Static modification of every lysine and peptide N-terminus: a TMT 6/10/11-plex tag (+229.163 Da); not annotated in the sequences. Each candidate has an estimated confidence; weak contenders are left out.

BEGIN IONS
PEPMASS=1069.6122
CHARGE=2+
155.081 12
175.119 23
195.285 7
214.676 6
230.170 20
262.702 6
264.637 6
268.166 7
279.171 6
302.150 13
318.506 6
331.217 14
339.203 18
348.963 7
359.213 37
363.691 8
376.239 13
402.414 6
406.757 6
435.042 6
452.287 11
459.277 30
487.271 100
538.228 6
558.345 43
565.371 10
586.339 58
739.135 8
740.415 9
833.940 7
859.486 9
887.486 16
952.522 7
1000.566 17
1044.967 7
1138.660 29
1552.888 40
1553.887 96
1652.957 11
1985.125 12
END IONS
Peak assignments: [(175.12, "y1"), (1138.66, "y11"), (1552.89, "y15"), (359.21, "b1"), (487.27, "b2"), (586.34, "b3"), (740.42, "b5"), (887.49, "b6"), (1000.57, "b7"), (331.22, "a1"), (459.28, "a2"), (558.35, "a3"), (859.49, "a6"), (155.08, "PG internal"), (268.17, "IPG internal"), (302.15, "PGF internal"), (339.20, "PGLA internal"), (452.29, "PGLAI internal"), (565.37, "PGLAIL internal"), (230.17, "cleaved tag")]
Shortlist:
1) EQVPGFIPGLAILQVGDR [good, 90%]
Modifications: only the fixed ones; Calculated mass: 2137.2098 Da; Precursor mass error: +0.0 ppm; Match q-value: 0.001; Taxon: Canis lupus

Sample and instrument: Sample species: Canis lupus familiaris. The sample: strain: MDCK-II. Proteins were cut into peptides with trypsin. Spectra were acquired on Orbitrap Fusion Lumos.